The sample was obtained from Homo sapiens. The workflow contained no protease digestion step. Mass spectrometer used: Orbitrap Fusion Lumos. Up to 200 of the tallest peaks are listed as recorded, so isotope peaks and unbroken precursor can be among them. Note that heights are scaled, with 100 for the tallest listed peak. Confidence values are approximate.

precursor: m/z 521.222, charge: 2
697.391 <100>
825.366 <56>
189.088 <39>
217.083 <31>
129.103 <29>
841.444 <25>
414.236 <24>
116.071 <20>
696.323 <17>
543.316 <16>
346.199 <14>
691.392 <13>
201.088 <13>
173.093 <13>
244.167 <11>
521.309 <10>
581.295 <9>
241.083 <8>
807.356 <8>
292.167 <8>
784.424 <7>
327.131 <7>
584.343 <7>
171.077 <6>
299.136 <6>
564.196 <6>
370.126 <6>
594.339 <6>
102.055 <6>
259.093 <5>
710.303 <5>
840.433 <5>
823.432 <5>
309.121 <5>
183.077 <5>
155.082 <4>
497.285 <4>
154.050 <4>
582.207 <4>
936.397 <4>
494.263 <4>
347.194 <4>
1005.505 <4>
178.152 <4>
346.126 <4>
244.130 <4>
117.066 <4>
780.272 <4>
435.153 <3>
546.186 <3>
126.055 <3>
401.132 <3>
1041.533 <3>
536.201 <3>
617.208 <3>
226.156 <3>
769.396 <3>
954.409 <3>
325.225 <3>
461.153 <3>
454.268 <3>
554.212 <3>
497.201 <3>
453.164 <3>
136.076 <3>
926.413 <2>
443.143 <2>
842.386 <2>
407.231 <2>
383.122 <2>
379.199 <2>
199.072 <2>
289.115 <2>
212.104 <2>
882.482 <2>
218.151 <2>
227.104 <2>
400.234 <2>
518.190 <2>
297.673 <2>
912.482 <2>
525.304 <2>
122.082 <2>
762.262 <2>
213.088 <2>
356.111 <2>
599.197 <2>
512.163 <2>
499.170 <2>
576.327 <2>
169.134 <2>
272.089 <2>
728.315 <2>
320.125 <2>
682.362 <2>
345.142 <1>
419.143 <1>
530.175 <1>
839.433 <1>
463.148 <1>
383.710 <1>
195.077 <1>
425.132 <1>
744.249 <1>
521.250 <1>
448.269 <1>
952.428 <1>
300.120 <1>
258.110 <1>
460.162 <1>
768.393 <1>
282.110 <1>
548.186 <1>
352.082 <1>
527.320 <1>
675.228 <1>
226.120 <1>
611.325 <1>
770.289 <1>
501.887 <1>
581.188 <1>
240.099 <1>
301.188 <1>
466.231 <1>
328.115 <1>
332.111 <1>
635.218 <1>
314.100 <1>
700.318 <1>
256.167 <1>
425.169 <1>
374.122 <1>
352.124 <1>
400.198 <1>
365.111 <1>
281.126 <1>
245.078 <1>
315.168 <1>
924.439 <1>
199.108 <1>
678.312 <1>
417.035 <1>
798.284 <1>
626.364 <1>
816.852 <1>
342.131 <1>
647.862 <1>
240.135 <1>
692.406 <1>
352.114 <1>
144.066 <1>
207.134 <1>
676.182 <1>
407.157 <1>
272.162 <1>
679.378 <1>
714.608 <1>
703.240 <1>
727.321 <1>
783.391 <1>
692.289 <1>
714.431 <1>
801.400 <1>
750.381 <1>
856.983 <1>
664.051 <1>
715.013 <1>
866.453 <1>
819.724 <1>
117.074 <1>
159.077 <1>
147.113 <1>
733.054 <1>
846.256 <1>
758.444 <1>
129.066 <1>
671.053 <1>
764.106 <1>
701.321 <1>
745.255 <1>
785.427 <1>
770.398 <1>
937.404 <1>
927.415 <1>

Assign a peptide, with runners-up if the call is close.
- SEEDSSYKP - 0.99

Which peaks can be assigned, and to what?
m/z 825.366: y7
m/z 189.088: a2
m/z 217.083: b2
m/z 116.071: y1
m/z 696.323: y6
m/z 244.167: y2
m/z 581.295: y5
m/z 807.356: y7-H2O
m/z 102.055: E immonium
m/z 936.397: y8-H2O
m/z 494.263: y4
m/z 346.126: b3
m/z 780.272: b7-H2O
m/z 617.208: b6-H2O
m/z 226.156: y2-H2O
m/z 954.409: y8
m/z 461.153: b4
m/z 453.164: int DSSY
m/z 136.076: Y immonium
m/z 443.143: b4-H2O
m/z 407.231: y3
m/z 379.199: int SYK
m/z 199.072: b2-H2O
m/z 356.111: int EED-H2O
m/z 419.143: int EDSS
m/z 530.175: b5-H2O
m/z 548.186: b5
m/z 770.289: a7
m/z 466.231: int SSYK
m/z 328.115: b3-H2O
m/z 332.111: int EDS
m/z 635.218: b6
m/z 314.100: int EDS-H2O
m/z 374.122: int EED
m/z 678.312: y6-H2O
m/z 798.284: b7
m/z 117.074: y1 13C
m/z 937.404: y8-H2O 13C

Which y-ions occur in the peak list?
y1, y2, y3, y4, y5, y6, y7 and y8.